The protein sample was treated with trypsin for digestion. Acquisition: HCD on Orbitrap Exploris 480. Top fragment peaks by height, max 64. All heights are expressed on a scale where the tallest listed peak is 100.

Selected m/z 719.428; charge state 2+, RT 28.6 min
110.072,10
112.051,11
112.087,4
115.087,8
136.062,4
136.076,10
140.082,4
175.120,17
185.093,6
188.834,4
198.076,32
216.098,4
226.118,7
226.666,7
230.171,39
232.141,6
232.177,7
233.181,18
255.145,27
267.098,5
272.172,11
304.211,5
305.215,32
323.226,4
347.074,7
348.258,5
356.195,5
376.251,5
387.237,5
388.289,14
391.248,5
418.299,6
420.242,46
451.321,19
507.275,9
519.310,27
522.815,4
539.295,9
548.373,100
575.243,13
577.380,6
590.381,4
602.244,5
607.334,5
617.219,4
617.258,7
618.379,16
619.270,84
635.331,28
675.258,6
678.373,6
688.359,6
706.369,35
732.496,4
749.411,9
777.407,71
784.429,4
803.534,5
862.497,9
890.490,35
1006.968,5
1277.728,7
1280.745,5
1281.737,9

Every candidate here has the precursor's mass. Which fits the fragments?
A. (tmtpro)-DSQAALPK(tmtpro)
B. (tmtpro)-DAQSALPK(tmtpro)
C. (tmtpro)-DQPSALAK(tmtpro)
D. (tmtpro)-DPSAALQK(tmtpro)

Answer: A

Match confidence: 99%
Peak assignments: whole tag 305.215, b1+ 420.242, y1+ 451.321, b2+ 507.275, y2+ 548.373, a3+ 607.334, b3+ 635.331, a4+ 678.373, b4-H2O+ 688.359, b4+ 706.369, y4+ 732.496, a5+ 749.411, b5+ 777.407, y5+ 803.534, a6+ 862.497, b6+ 890.490